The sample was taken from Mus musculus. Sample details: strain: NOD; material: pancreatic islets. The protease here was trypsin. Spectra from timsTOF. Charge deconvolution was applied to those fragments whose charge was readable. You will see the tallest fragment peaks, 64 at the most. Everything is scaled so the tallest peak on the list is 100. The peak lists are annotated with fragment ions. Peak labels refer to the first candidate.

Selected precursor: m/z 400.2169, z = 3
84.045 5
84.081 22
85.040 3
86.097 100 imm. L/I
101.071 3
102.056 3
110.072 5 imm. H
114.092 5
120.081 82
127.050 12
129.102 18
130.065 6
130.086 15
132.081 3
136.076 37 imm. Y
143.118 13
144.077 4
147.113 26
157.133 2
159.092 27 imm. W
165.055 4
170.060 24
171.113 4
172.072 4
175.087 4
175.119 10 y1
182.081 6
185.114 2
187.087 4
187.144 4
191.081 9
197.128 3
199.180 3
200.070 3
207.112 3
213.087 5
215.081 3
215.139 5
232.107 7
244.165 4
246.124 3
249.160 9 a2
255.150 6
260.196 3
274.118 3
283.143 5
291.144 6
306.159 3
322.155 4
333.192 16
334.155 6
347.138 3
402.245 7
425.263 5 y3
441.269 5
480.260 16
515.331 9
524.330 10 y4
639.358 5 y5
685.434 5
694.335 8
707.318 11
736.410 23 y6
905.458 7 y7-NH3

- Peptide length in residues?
  Number of residues: 9.

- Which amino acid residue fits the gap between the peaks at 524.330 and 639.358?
  Here the gap is 115.028, a match for aspartate (D) with its residue mass of 115.027.

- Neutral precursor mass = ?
  Multiplying (m/z − 1.00728) by 3 gives a neutral mass of 1197.629 Da.

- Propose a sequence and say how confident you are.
  IYWPDVIHR
Certainty: very strong

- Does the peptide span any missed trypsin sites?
  No site was missed.

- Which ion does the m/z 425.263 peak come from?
  The peak at m/z 425.263 is the ion y3, which here means the last 3 residues (IHR), charge 1+.

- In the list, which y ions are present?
  y1, y3, y4, y5 and y6.

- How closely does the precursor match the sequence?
  Calculated m/z: 400.2171; error: -0.5 ppm.